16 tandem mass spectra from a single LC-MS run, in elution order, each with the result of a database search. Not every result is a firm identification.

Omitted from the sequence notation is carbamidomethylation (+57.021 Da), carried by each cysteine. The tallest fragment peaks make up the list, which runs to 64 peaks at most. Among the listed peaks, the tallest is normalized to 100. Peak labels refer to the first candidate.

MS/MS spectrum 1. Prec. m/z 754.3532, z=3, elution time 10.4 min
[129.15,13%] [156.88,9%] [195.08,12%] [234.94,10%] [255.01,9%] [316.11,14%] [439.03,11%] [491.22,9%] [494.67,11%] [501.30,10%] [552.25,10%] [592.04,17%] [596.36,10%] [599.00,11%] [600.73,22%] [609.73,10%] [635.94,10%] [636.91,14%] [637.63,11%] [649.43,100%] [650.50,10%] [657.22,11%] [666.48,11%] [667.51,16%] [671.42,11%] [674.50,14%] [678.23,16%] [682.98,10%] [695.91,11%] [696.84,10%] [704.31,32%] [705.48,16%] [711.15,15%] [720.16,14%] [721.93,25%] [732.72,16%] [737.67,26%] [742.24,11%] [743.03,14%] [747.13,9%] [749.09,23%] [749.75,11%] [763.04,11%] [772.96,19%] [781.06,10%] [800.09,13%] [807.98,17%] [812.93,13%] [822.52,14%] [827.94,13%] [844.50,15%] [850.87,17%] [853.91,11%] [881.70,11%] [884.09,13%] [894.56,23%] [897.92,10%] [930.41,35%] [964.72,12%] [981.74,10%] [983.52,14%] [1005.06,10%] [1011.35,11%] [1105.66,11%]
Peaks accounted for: y16(2+) = 850.87 | y17(2+) +S = 894.56 | y18(2+) +A = 930.41 | b4 = 316.11 | b16(2+) = 732.72 | y13-H2O(2+) = 704.31 | y11(2+) or b19(3+) = 600.73 | y12(2+) or y19(3+) = 649.43
Best candidate: GGNSSASSGMQPPPAHQHASLSR
Confidence in the match: 0.90
Elemental formula: C91H145N33O33S; Calculated mass: 2260.0403 Da; Explained intensity: 27%; Bond coverage: 5 of 22

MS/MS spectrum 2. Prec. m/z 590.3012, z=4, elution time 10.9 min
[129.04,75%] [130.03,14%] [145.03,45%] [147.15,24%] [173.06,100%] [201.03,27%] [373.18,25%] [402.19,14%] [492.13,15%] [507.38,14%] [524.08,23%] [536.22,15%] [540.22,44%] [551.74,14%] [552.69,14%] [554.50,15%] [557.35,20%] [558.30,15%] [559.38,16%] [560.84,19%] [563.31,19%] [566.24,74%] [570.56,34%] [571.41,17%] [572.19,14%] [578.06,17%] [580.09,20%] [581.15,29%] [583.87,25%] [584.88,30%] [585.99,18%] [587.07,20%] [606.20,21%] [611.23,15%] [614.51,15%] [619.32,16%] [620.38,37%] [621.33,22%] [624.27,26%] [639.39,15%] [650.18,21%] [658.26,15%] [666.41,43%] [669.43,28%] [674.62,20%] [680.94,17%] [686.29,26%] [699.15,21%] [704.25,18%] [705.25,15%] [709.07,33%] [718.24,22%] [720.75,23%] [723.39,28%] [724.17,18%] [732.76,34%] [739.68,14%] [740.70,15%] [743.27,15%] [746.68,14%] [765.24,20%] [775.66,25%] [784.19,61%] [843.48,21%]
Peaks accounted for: y1 +K = 147.15 | y3 +PE = 373.18 | y5 +KL = 614.51 | y6 +E = 743.27 | y12(2+) = 709.07 | b2 +TA = 173.06 | b11(2+) = 536.22 | y1-H2O = 129.04 | a2 = 145.03
Best candidate: TAQGNASSKPENETTVEKLPEK
Confidence in the match: 0.99
Elemental formula: C98H164N28O39; Calculated mass: 2357.1710 Da; Explained intensity: 22%; Bond coverage: 7 of 21

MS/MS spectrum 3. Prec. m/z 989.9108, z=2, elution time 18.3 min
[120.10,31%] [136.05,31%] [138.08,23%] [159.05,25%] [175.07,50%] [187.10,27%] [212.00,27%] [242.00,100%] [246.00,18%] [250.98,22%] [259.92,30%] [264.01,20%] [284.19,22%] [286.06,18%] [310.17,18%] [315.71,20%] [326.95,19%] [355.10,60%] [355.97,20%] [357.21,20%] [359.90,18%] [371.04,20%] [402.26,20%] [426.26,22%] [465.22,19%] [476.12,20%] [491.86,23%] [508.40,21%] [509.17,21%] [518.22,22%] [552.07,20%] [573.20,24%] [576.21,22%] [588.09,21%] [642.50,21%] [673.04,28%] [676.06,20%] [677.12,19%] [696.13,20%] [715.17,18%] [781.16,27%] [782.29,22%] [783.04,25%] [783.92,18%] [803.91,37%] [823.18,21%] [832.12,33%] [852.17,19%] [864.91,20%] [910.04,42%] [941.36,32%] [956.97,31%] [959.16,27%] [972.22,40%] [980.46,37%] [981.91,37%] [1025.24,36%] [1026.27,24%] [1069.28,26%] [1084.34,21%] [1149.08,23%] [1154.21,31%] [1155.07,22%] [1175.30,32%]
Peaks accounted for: y1 +R = 175.07 | y2 +A = 246.00 | y7 = 781.16 | y8 +E = 910.04 | y9 +D = 1025.24 | y10 +E = 1154.21 | y14(2+) = 803.91 | b2 +AS = 159.05 | b3 +T = 259.92 | b10 = 1069.28 | b3-H2O = 242.00 | b4-H2O = 355.10 | b5-H2O = 518.22 | prec-H2O(2+) = 980.46 | imm. F = 120.10 | imm. Y = 136.05 | b4-H2O isotope = 355.97 | y9 isotope = 1026.27 | y10 isotope = 1155.07
Best candidate: ASTIYSSDEDEGSDFEAR
Confidence in the match: 0.99
Elemental formula: C81H119N21O37; Calculated mass: 1977.8076 Da; Explained intensity: 39%; Bond coverage: 9 of 17

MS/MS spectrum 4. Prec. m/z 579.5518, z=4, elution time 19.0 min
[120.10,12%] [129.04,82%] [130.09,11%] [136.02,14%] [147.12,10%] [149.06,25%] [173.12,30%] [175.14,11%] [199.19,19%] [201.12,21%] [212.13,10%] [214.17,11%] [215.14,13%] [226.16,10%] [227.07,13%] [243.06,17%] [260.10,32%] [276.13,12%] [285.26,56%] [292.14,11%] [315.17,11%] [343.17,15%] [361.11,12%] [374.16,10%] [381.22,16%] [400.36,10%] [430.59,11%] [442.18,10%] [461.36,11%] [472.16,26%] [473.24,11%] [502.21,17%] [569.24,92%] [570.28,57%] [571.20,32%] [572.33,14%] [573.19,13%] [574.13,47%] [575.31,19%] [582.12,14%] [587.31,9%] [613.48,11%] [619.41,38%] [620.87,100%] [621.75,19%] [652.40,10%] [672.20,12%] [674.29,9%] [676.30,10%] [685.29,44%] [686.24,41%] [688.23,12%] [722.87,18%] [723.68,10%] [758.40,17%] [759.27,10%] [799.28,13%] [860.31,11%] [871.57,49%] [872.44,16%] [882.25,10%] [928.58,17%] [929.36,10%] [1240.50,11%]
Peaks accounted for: y1 +R = 175.14 | y2 +T = 276.13 | y4 +PV = 472.16 | y5 +P = 569.24 | y5(2+) = 285.26 | y7 +YK = 860.31 | y11 = 1240.50 | y11(2+) = 620.87 | y12(2+) +K = 685.29 | y13(2+) +F = 758.40 | y15(2+) +PE = 871.57 | y16(2+) +N = 928.58 | y16(3+) = 619.41 | y17(3+) +V = 652.40 | b2 +MQ = 260.10 | b3 +T = 361.11 | b5 +VN = 574.13 | b2-NH3 = 243.06 | b4-H2O = 442.18 | imm. F = 120.10 | imm. Y = 136.02 | y4 isotope = 473.24 | b5 isotope = 575.31
Best candidate: MQTVNPEFKPPADYKPPVTR
Confidence in the match: 0.99
Elemental formula: C105H163N27O30S; Calculated mass: 2314.1780 Da; Explained intensity: 49%; Bond coverage: 12 of 19

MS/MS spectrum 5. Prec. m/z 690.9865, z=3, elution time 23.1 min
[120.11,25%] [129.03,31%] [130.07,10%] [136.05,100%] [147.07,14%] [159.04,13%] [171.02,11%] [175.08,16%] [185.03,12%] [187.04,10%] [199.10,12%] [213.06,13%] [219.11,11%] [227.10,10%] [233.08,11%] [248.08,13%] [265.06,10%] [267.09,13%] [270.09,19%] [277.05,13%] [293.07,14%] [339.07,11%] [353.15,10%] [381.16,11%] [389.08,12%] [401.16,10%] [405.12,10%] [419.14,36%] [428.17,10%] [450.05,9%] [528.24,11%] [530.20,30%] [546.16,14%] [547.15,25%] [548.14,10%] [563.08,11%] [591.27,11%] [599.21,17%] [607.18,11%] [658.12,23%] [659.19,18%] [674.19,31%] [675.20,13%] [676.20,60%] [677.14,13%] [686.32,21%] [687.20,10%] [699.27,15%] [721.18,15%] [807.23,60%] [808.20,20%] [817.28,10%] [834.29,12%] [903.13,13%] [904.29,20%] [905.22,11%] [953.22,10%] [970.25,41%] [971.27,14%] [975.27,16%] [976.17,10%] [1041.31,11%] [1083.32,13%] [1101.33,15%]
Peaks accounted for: y1 +K = 147.07 | y2 +T = 248.08 | y4 +GN = 419.14 | y5 +Q = 547.15 | y6 +E = 676.20 | y7 +M = 807.23 | y8 +Y = 970.25 | y9 +A = 1041.31 | y13(2+) = 699.27 | b2 +LG = 171.02 | b3 +V = 270.09 | b5 +FE = 546.16 | b6 +Q = 674.19 | b11 = 1101.33 | y1-H2O = 129.03 | imm. F = 120.11 | imm. Y = 136.05 | y5 isotope = 548.14 | b6 isotope = 675.20 | y6 isotope = 677.14 | y7 isotope = 808.20 | y8 isotope = 971.27
Best candidate: LGVFEQPDGSAYMEQGNTK
Confidence in the match: 0.99
Elemental formula: C89H135N23O32S; Calculated mass: 2069.9364 Da; Explained intensity: 52%; Bond coverage: 12 of 18

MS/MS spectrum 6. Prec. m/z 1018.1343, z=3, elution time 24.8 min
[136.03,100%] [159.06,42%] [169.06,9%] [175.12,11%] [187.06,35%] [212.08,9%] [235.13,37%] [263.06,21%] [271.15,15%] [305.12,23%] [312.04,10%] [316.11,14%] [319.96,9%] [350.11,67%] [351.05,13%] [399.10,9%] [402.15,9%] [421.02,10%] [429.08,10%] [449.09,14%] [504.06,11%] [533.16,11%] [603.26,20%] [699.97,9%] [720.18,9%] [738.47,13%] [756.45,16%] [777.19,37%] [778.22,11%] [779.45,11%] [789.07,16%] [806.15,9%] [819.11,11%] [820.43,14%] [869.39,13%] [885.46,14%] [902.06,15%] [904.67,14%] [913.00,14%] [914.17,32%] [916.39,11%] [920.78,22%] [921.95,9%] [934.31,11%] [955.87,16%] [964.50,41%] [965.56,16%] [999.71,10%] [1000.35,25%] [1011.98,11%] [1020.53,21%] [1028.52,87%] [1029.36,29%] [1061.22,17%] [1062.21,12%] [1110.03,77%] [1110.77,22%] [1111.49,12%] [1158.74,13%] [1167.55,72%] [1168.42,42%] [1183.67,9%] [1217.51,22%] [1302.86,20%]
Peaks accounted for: y1 +R = 175.12 | y3 +IN = 402.15 | y6 +CGT = 720.18 | y7 +G = 777.19 | y8 +H = 914.17 | y9 +F = 1061.22 | y12(2+) +EAH = 699.97 | y13(2+) +L = 756.45 | y15(2+) +EE = 885.46 | y16(2+) +A = 920.78 | y17(2+) +S = 964.50 | y18(2+) +A = 1000.35 | y19(2+) +G = 1028.52 | y20(2+) +Y = 1110.03 | y21(2+) +D = 1167.55 | y24(2+) +GNV = 1302.86 | b2 +SV = 187.06 | b3 +Y = 350.11 | b4 +V = 449.09 | a2 = 159.06 | imm. Y = 136.03 | b3 isotope = 351.05 | y7 isotope = 778.22 | y9 isotope = 1062.21
Best candidate: SVYVGNVDYGASAEELEAHFHGCGTINR
Confidence in the match: 0.99
Elemental formula: C131H194N38O45S; Calculated mass: 3051.3781 Da; Explained intensity: 57%; Bond coverage: 18 of 27

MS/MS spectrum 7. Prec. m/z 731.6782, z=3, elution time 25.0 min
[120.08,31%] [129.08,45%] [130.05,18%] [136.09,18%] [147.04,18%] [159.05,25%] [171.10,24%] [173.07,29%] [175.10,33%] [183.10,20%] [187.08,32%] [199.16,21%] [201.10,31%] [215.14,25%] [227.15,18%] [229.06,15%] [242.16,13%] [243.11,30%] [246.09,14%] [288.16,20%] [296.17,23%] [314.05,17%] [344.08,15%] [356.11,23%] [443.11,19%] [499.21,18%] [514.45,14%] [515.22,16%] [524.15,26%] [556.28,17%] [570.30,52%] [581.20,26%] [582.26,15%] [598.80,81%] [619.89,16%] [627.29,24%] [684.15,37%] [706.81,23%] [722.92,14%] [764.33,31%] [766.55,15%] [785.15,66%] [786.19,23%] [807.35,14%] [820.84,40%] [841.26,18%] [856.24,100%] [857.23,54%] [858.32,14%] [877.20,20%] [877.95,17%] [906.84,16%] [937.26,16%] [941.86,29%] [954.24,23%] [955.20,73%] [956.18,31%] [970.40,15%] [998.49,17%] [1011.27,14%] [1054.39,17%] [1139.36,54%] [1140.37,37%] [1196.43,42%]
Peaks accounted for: y1 +R = 175.10 | y4 +SFD = 524.15 | y5 +C = 684.15 | y6 +T = 785.15 | y7 +A = 856.24 | y8 +V = 955.20 | y9 +V = 1054.39 | b2 +VS = 187.08 | b5 +WAH = 581.20 | b7 +PE = 807.35 | b8 +F = 954.24 | b9 +G = 1011.27 | b10 +Q = 1139.36 | b10(2+) = 570.30 | b11(2+) +V = 619.89 | imm. F = 120.08 | y6 isotope = 786.19 | y7 isotope = 857.23 | y8 isotope = 956.18 | b10 isotope = 1140.37
Best candidate: VSWAHPEFGQVVATCSFDR
Confidence in the match: 0.99
Elemental formula: C98H141N27O29S; Calculated mass: 2192.0109 Da; Explained intensity: 43%; Bond coverage: 12 of 18

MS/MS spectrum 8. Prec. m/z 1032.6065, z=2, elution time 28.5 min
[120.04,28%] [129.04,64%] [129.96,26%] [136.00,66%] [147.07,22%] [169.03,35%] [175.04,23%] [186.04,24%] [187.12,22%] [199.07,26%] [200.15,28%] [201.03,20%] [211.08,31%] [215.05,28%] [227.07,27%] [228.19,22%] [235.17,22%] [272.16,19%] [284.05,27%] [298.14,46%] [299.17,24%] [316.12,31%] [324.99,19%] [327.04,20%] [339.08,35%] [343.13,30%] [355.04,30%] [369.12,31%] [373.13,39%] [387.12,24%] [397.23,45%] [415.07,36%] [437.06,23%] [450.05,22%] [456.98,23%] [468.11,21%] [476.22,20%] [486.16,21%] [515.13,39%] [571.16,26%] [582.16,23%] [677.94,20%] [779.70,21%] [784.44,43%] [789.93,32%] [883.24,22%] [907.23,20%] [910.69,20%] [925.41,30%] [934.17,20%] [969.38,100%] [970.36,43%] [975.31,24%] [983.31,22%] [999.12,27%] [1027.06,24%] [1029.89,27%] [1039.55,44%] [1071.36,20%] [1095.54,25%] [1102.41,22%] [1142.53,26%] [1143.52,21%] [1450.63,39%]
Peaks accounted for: y1 +R = 175.04 | y8 = 969.38 | y13 = 1450.63 | y14(2+) +K = 789.93 | y17(2+) +TVA = 925.41 | b2 +IT = 215.05 | b3 +T = 316.12 | b4 +V = 415.07 | b5 +A = 486.16 | b11 = 1095.54 | b5-H2O = 468.11 | a4 = 387.12 | y8 isotope = 970.36
Best candidate: ITTVAKPVGLDPITLLQER
Confidence in the match: 0.90
Elemental formula: C93H162N24O28; Calculated mass: 2063.1990 Da; Explained intensity: 24%; Bond coverage: 7 of 18

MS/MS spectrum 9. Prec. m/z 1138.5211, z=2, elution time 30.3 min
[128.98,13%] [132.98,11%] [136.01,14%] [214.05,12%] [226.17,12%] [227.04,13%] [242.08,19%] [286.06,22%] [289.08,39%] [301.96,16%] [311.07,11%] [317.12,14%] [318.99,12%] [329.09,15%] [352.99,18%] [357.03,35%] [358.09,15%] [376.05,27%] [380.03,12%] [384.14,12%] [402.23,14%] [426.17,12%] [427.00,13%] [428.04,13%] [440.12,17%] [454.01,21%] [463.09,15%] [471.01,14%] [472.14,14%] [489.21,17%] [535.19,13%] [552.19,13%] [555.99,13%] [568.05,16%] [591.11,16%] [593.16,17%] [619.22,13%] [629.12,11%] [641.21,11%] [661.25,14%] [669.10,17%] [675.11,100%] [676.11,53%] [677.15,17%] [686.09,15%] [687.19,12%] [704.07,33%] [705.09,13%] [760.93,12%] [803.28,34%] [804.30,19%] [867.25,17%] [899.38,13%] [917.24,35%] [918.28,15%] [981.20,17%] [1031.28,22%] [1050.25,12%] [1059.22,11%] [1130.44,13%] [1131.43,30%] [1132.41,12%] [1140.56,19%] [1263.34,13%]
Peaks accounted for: y2 +NW = 318.99 | y6 = 675.11 | y7 +K = 803.28 | y8 +N = 917.24 | y10 +TL = 1131.43 | b2 +GA = 128.98 | b5 +SSC = 463.09 | b6 +Q = 591.11 | b7 +I = 704.07 | b8 +Y = 867.25 | y2-NH3 = 301.96 | y8-H2O = 899.38 | b7-H2O = 686.09 | imm. Y = 136.01 | y6 isotope = 676.11 | b7 isotope = 705.09 | y7 isotope = 804.30 | y8 isotope = 918.28 | y10 isotope = 1132.41
Best candidate: GASSCQIYFMTLNKPGMANW
Confidence in the match: 0.99
Elemental formula: C100H150N26O29S3; Calculated mass: 2275.0224 Da; Explained intensity: 40%; Bond coverage: 10 of 19

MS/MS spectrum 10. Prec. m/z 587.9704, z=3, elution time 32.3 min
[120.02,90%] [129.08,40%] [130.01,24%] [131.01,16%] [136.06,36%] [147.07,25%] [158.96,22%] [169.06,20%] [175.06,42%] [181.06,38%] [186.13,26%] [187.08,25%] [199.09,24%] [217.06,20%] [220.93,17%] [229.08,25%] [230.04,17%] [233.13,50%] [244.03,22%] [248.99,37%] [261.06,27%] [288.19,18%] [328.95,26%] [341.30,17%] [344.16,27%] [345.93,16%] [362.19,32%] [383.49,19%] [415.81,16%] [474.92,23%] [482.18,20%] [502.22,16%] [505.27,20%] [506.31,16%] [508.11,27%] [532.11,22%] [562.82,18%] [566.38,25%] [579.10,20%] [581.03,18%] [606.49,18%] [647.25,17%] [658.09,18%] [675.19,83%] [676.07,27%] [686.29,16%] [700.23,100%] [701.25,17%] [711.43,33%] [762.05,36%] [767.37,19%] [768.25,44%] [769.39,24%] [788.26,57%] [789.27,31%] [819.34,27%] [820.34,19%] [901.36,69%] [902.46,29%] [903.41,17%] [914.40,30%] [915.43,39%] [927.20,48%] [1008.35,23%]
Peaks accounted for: y1 +R = 175.06 | y2 +L = 288.19 | y5 +NCL = 675.19 | y6 +I = 788.26 | y7 +L = 901.36 | b7 = 762.05 | imm. F = 120.02 | y5 isotope = 676.07 | y6 isotope = 789.27 | y7 isotope = 902.46
Best candidate: NDFEGQAVLINCLLR
Confidence in the match: 0.99
Elemental formula: C76H124N22O24S; Calculated mass: 1760.8880 Da; Explained intensity: 26%; Bond coverage: 6 of 14

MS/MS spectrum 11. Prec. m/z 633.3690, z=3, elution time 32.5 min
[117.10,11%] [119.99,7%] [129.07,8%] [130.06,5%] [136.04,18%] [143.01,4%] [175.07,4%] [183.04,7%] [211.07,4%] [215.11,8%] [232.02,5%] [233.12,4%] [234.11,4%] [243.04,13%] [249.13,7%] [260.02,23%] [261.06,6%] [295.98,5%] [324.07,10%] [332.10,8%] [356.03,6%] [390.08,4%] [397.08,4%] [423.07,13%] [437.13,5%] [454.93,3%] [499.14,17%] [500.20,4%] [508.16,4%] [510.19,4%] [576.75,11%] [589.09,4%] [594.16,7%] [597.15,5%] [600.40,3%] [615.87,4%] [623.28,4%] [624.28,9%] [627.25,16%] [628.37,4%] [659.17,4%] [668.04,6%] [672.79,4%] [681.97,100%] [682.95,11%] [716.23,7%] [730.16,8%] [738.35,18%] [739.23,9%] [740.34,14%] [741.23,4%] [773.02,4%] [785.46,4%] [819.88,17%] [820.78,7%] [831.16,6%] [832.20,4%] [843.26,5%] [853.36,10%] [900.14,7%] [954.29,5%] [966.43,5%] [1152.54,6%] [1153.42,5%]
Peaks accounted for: y1 +R = 175.07 | y4 +PLN = 499.14 | y5 +K = 627.25 | y6 +L = 740.34 | y7 +L = 853.36 | y8 +L = 966.43 | y10 +GE = 1152.54 | y10(2+) = 576.75 | y12(2+) +PI = 681.97 | y13(2+) +L = 738.35 | y14(2+) +Y = 819.88 | y15(2+) +C = 900.14 | b2 +VC = 260.02 | b3 +Y = 423.07 | y11-H2O(2+) = 624.28 | a2 = 232.02 | a4 = 508.16 | imm. Y = 136.04 | y4 isotope = 500.20 | y5 isotope = 628.37 | y6 isotope = 741.23 | y10 isotope = 1153.42
Best candidate: VCYLPIGELLLKPLNR
Confidence in the match: 0.99
Elemental formula: C88H148N22O22S; Calculated mass: 1897.0859 Da; Explained intensity: 56%; Bond coverage: 11 of 15

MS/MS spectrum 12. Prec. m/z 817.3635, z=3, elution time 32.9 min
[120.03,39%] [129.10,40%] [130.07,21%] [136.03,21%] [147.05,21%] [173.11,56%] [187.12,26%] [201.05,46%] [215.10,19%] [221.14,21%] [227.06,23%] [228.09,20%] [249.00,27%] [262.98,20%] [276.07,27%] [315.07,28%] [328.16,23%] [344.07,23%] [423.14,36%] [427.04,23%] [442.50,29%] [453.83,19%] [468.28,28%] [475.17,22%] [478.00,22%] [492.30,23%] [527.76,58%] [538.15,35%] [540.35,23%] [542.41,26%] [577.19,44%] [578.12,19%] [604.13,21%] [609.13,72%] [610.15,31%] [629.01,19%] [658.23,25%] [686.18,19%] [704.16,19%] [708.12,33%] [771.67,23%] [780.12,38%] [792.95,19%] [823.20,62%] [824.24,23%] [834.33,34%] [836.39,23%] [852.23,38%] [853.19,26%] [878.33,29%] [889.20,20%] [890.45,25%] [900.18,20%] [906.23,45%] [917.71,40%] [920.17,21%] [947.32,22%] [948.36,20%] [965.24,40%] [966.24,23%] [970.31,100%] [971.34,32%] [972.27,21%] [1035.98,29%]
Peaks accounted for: y1 +K = 147.05 | y2 +E = 276.07 | y3 +F = 423.14 | y4 +D = 538.15 | y5 +A = 609.13 | y7 +DV = 823.20 | y8 +M[+15.9949] = 970.31 | b2 +FT = 249.00 | b7 = 852.23 | b8 +I = 965.24 | y18-H2O(2+) = 1035.98 | b3-H2O = 344.07 | b8-H2O = 947.32 | y6 or y12(2+) = 708.12 | imm. F = 120.03 | y5 isotope = 610.15 | b7 isotope = 853.19 | b8 isotope = 966.24 | y8 isotope = 971.34
Best candidate: FTIDCTNIAEDSIM[+15.9949]DVADFEK
Confidence in the match: 0.99
Elemental formula: C104H160N24O40S2; Calculated mass: 2449.0665 Da; Explained intensity: 37%; Bond coverage: 10 of 20

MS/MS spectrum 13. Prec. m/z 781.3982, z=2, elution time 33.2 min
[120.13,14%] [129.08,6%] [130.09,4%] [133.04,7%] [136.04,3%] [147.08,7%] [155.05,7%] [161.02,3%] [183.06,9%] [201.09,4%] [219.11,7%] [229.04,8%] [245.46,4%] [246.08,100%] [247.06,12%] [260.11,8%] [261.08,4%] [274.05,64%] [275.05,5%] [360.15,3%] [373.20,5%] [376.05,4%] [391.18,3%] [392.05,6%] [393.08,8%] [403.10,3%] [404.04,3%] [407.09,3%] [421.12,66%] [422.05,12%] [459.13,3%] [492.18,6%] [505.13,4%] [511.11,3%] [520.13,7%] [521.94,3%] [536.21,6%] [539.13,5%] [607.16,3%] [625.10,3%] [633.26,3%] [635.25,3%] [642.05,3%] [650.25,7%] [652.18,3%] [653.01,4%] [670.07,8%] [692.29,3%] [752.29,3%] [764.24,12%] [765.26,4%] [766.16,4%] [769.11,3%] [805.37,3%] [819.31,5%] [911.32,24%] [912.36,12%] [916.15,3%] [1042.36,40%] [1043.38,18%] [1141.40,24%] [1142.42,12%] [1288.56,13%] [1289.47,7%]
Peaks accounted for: y1 +K = 147.08 | y2 +I = 260.11 | y3 +I = 373.20 | y4 +Y = 536.21 | y5 +N = 650.25 | y6 +N = 764.24 | y7 +F = 911.32 | y8 +M = 1042.36 | y9 +V = 1141.40 | y10 +F = 1288.56 | b2 +CL = 274.05 | b3 +F = 421.12 | b4 +V = 520.13 | y1-H2O = 129.08 | b3-H2O = 403.10 | a1 = 133.04 | a2 = 246.08 | a3 = 393.08 | a4 = 492.18 | imm. F = 120.13 | imm. Y = 136.04 | b3 isotope = 422.05 | y6 isotope = 765.26 | y8 isotope = 1043.38 | y9 isotope = 1142.42 | y10 isotope = 1289.47
Best candidate: CLFVMFNNYIIK
Confidence in the match: 0.99
Elemental formula: C74H112N16O17S2; Calculated mass: 1560.7833 Da; Explained intensity: 74%; Bond coverage: 10 of 11

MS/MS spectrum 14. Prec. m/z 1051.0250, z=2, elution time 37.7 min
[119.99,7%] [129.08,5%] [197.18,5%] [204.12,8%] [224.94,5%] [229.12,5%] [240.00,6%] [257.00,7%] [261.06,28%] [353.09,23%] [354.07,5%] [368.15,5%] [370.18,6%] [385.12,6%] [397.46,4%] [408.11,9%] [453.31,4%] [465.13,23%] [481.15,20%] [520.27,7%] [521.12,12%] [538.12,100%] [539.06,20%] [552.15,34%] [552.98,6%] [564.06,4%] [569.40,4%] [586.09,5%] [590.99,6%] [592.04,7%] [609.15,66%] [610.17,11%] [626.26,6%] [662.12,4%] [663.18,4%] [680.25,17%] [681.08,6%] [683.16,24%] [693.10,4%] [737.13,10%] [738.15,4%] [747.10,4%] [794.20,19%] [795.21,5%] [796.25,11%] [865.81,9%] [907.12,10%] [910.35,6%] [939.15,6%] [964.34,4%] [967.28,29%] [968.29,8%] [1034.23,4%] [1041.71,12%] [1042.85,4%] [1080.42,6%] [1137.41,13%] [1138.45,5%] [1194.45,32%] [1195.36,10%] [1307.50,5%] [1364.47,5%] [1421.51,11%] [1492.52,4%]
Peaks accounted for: y2 +GK = 204.12 | y3 +G = 261.06 | y4 +F = 408.11 | y5 +G = 465.13 | y6 +S = 552.15 | y7 +M = 683.16 | y8 +L = 796.25 | y9 +N = 910.35 | y10 +G = 967.28 | y11 +L = 1080.42 | y12 +G = 1137.41 | y13 +G = 1194.45 | y14 +L = 1307.50 | y15 +G = 1364.47 | y16 +G = 1421.51 | y17 +A = 1492.52 | b2 +[-17.0265]-QL = 224.94 | b3 +Q = 353.09 | b4 +Q = 481.15 | b5 +G = 538.12 | b6 +A = 609.15 | b7 +A = 680.25 | b8 +G = 737.13 | b9 +G = 794.20 | b11 +LG = 964.34 | y1-H2O = 129.08 | y20-H2O(2+) = 865.81 | b5-NH3 = 521.12 | b6-NH3 = 592.04 | b7-H2O = 662.12 | b7-NH3 = 663.18 | prec-H2O(2+) = 1041.71 | imm. F = 119.99 | b3 isotope = 354.07 | b5 isotope = 539.06 | y6 isotope = 552.98 | b6 isotope = 610.17 | b7 isotope = 681.08 | b8 isotope = 738.15 | b9 isotope = 795.21 | y10 isotope = 968.29 | y12 isotope = 1138.45 | y13 isotope = 1195.36
Best candidate: [-17.0265]-QLQQGAAGGLGGLGNLMSGFGGK
Confidence in the match: 0.99
Elemental formula: C90H145N27O29S; Calculated mass: 2100.0422 Da; Explained intensity: 85%; Bond coverage: 20 of 22

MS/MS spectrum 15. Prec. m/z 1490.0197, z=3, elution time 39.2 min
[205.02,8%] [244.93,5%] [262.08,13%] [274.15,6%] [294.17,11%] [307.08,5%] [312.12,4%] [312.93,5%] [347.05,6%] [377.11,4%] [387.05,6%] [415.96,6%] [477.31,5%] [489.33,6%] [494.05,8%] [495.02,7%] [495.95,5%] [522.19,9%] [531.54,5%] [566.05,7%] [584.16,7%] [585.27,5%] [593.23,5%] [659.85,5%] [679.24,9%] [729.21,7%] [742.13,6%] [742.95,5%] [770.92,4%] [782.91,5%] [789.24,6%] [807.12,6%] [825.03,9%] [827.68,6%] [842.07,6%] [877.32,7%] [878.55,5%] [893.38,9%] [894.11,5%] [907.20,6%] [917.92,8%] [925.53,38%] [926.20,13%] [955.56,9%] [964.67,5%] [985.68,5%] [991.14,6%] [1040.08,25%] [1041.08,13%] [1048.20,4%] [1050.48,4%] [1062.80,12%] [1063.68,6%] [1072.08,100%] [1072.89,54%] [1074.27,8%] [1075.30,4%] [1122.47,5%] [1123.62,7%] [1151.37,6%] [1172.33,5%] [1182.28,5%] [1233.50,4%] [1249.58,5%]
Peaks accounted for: y16(2+) = 925.53 | y19(2+) +PPV = 1072.08 | y20(2+) +T = 1122.47 | b2 +GF = 205.02 | b3 +G = 262.08 | b5 +LF = 522.19 | b7-NH3 = 679.24
Best candidate: GFGLFSSDELQDIDEQMLQATPPVPTNSLASLSDWM[+15.9949]CHSK
Confidence in the match: 0.60

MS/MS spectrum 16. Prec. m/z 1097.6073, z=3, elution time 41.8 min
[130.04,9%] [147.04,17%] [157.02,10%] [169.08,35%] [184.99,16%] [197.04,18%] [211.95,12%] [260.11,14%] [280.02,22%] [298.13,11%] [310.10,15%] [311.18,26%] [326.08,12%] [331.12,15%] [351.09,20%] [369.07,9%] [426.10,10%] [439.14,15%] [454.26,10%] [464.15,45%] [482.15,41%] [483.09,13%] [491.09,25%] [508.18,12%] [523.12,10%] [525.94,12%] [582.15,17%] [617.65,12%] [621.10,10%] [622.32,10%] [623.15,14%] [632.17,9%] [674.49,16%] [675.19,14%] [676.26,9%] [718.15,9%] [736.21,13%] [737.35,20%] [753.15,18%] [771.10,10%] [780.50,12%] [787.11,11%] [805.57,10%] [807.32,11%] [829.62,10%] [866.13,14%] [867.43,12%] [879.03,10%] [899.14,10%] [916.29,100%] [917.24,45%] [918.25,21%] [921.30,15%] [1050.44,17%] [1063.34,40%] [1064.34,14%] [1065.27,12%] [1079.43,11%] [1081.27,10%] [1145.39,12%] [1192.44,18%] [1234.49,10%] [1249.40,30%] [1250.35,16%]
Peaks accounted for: y1 +K = 147.04 | y2 +I = 260.11 | y3 +A = 331.12 | y4 +C = 491.09 | y6 +NL = 718.15 | y8 +PT = 916.29 | y9 +F = 1063.34 | y10 +E = 1192.44 | y11 +G = 1249.40 | y16(2+) = 866.13 | b2 +IA = 184.99 | b4 +PS = 369.07 | b5 +L = 482.15 | b8 +PLD = 807.32 | b12 = 1234.49 | b16(2+) = 829.62 | b17(2+) +V = 879.03 | b21(2+) = 1050.44 | b4-H2O = 351.09 | b5-H2O = 464.15 | a2 = 157.02 | b5 isotope = 483.09 | y8 isotope = 917.24 | y9 isotope = 1064.34 | y11 isotope = 1250.35
Best candidate: IAPSLPLDLSINIVNPVIATGEFPTNLCAIK
Confidence in the match: 0.99
Elemental formula: C150H248N36O44S; Calculated mass: 3289.7996 Da; Explained intensity: 52%; Bond coverage: 17 of 30

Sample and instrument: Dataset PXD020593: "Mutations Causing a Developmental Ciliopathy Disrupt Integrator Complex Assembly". Species in the dataset: Drosophila melanogaster and Homo sapiens. Sample conditions: strain: S2. Peptides were produced with trypsin as the protease. The data come from Orbitrap Fusion. Fragment masses are of low resolution, good to about 0.5 m/z.